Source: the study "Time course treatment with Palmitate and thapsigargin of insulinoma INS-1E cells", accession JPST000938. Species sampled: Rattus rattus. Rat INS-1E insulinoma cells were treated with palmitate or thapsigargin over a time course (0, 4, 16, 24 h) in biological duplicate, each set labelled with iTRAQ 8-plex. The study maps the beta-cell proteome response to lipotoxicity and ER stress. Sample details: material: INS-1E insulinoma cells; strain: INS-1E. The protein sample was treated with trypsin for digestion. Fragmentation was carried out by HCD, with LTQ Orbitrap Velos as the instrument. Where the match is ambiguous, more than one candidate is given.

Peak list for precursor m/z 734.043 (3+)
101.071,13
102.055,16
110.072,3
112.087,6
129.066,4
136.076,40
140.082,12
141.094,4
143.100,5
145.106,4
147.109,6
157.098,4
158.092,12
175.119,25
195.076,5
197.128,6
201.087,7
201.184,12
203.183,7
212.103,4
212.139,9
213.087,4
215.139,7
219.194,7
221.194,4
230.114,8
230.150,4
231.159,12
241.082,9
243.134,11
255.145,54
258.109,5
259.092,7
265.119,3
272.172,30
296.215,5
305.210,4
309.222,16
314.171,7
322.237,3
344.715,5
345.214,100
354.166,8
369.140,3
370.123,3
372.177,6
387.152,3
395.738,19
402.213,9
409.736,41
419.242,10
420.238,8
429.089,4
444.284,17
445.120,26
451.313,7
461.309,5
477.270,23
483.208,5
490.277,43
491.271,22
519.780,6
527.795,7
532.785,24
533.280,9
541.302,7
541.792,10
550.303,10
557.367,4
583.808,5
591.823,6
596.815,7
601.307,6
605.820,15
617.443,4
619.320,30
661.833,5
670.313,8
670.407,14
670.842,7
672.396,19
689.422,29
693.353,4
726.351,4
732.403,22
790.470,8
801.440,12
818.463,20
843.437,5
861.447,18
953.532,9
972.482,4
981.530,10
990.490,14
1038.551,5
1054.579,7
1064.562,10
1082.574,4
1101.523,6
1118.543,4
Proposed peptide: (itraq8)-RLDEYTQEEIEAFPR 99%
Calculated monoisotopic mass: 2199.1115 Da | Share of listed intensity explained: 72% | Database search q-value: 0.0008 | Protein: Large ribosomal subunit protein uL13m (Mrpl13, F7FDQ1) | Observed mass: 2199.107 Da
Fragment annotation: y_1 at 175.12; y_2 at 272.17; y_3 at 419.24; y_4 at 490.28; y_5 at 619.32; y_6 at 732.40; y_7 at 861.45; y_8 at 990.49; y_9 at 1118.54; b_1 at 461.31; b_1++ at 231.16; b_3 at 689.42; b_3++ at 345.21; b_4 at 818.46; b_4++ at 409.74; b_5 at 981.53; b_5++ at 491.27; b_6 at 1082.57; b_6++ at 541.79; b_7++ at 605.82; y_1-NH3 at 158.09; y_2-NH3 at 255.15; y_3-NH3 at 402.21; y_5-H2O at 601.31; y_7-H2O at 843.44; y_8-H2O at 972.48; y_9-NH3 at 1101.52; b_2-NH3 at 557.37; b_3-NH3 at 672.40; b_4-NH3 at 801.44; b_6-H2O at 1064.56; b_6-H2O++ at 532.79; b_6-NH3++ at 533.28; b_7-H2O++ at 596.82; b_8-NH3++ at 661.83; b_9-NH3++ at 726.35; a_4 at 790.47; a_5 at 953.53; a_6 at 1054.58; EA internal at 201.09; TQ-H2O internal at 212.10; EI-CO internal at 215.14; TQ internal at 230.11; EE-H2O internal at 241.08; EI internal at 243.13; QE internal at 258.11; EE internal at 259.09; YT internal at 265.12; IEA internal at 314.17; EEI-H2O internal at 354.17; QEE-H2O internal at 369.14; EEI internal at 372.18; QEE internal at 387.15; immonium Q at 101.07; immonium E at 102.06; immonium R-NH3 at 112.09; immonium Y at 136.08; whole tag at 305.21